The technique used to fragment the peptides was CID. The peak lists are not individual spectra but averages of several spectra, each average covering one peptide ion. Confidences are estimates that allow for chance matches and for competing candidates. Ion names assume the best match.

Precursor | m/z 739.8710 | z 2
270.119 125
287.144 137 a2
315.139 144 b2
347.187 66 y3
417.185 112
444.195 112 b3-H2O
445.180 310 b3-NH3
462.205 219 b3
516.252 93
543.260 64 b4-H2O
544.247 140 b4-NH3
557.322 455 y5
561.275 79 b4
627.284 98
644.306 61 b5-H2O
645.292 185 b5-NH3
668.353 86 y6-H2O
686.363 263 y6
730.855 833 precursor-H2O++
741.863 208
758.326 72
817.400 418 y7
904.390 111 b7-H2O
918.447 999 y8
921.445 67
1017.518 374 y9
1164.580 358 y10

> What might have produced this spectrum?
QWFVTMEPLAEK [99%]

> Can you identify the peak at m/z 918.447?
Ion y8 is the peak at m/z 918.447: the last 8 residues (TMEPLAEK), charge 1+.